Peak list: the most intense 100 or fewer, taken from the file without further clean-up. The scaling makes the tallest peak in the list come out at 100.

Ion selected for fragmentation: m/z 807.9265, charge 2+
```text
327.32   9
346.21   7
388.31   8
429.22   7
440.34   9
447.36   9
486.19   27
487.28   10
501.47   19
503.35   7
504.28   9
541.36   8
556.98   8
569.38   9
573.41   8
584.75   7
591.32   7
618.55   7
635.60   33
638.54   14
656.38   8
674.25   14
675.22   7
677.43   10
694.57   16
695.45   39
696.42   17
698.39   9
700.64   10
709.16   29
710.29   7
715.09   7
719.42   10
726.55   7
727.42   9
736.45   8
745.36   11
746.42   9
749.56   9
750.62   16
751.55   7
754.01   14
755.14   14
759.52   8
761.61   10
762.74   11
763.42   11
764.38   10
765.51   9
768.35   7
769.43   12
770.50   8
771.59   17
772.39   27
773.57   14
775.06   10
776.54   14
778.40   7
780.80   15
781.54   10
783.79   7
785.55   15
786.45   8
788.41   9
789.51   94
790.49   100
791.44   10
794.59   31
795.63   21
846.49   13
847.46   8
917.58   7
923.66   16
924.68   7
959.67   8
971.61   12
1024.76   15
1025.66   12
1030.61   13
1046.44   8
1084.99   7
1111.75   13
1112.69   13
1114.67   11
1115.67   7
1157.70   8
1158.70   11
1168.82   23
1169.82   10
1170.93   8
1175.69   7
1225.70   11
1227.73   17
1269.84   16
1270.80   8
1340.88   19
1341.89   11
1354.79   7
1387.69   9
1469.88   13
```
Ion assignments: 388.31 y3 +IQK, 501.47 y4 +L, 638.54 y5 +H, 695.45 y6 +G, 794.59 y7 +V, 923.66 y8 +E, 1024.76 y9 +T, 1111.75 y10 +S, 1168.82 y11 +G, 1269.84 y12 +T, 635.60 y12 2+, 709.16 y13 2+ +F, 346.21 b3 +[Formyl]-VAF, 447.36 b4 +T, 504.28 b5 +G, 591.32 b6 +S, 1114.67 b11, 1227.73 b12 +L, 1340.88 b13 +I, 1469.88 y14-H2O, 429.22 b4-H2O, 573.41 b6-H2O, 696.42 y6 13C, 924.68 y8 13C, 1025.66 y9 13C, 1115.67 b11 13C, 1169.82 y11 13C, 1270.80 y12 13C, 1341.89 b13 13C
Matches:
- [Formyl]-VAFTGSTEVGHLIQK, probability 0.85
Mods: formylation on the N-terminus | Formula: C72H115N19O23 | Backbone bonds with an ion: 12 of 14 | From protein: Aldehyde dehydrogenase X, mitochondrial (ALDH1B1, P30837) | Observed mass: 1613.838 Da | Residues the ladder does not order: V1-A2, Q14-K15

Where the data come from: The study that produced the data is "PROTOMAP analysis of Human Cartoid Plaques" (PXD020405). Source species: Homo sapiens. Recorded for this sample: material: carotid atherosclerotic plaque tissue; clinical group: carotid atherosclerosis; method: SDS-PAGE in-gel tryptic digest, label-free LC-MS/MS; fraction: gel band 10. Digestion of the proteins employed trypsin. Peptide fragmentation: CID. Fragment masses are of low resolution, good to about 0.5 m/z.